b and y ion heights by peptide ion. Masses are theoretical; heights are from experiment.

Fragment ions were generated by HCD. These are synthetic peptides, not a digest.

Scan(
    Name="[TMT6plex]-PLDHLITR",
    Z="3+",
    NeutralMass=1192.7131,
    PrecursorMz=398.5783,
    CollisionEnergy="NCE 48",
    masses=np.array([175.119, 276.167, 327.223, 346.700, 440.307, 502.335, 555.334, 639.394]),
    heights=np.array([100, 31, 7, 3, 34, 24, 90, 3]),
    assignment=["y_1", "y_2", "b_1", "b_4++", "b_2", "y_4", "b_3", "y_5"]
)

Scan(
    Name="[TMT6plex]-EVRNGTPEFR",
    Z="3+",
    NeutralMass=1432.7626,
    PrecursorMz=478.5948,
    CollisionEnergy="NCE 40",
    masses=np.array([175.119, 226.119, 274.645, 307.695, 322.187, 359.213, 364.716, 393.227, 443.751, 451.230, 458.281, 488.752, 538.286, 548.283, 556.799, 614.382, 630.333, 649.330, 706.352, 820.395, 886.494, 1075.564, 1112.590]),
    heights=np.array([100, 3, 16, 16, 93, 44, 6, 9, 30, 14, 24, 1, 23, 64, 30, 3, 8, 7, 16, 17, 3, 3, 2]),
    assignment=["y_1", "y_3++", "y_4++", "b_3++", "y_2", "b_1", "b_4++", "b_5++", "b_6++", "y_3", "b_2", "y_8++", "y_9++", "y_4", "b_8++", "b_3", "b_9++", "y_5", "y_6", "y_7", "b_6", "y_9", "b_8"]
)

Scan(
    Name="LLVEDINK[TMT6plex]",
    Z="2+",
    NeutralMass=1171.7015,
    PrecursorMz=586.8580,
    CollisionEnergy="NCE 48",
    masses=np.array([227.175, 326.244, 376.276, 490.319, 603.403, 718.430, 847.472, 946.541]),
    heights=np.array([100, 6, 93, 92, 37, 27, 16, 3]),
    assignment=["b_2", "b_3", "y_1", "y_2", "y_3", "y_4", "y_5", "y_6"]
)

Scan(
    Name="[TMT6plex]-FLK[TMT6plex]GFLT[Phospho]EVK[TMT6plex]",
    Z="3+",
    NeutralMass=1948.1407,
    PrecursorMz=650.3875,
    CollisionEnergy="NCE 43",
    masses=np.array([376.276, 377.239, 424.294, 452.805, 475.344, 490.323, 526.339, 582.881, 604.387, 904.602, 1051.670]),
    heights=np.array([100, 50, 19, 27, 41, 28, 51, 15, 25, 6, 4]),
    assignment=["y_1", "b_1", "b_3++", "b_4++", "y_2", "b_2", "b_5++", "b_6++", "y_3", "b_4", "b_5"]
)

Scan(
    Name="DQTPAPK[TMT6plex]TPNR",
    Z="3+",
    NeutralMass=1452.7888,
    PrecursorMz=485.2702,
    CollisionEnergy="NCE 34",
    masses=np.array([175.119, 244.093, 345.140, 386.215, 471.290, 487.262, 506.809, 555.335, 605.859, 941.573]),
    heights=np.array([5, 24, 6, 4, 42, 2, 12, 100, 23, 2]),
    assignment=["y_1", "b_2", "b_3", "y_3", "y_6++", "y_4", "y_7++", "y_8++", "y_9++", "y_6"]
)

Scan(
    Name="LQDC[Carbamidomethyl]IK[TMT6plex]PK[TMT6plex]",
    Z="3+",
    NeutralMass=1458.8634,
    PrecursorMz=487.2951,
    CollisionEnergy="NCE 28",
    masses=np.array([237.168, 242.150, 357.177, 376.276, 415.797, 472.339, 473.328, 494.278, 517.208, 552.354, 609.868, 673.897]),
    heights=np.array([2, 18, 6, 3, 27, 11, 42, 12, 2, 18, 100, 10]),
    assignment=["y_2++", "b_2", "b_3", "y_1", "y_3++", "y_4++", "y_2", "b_6++", "b_4", "y_5++", "y_6++", "y_7++"]
)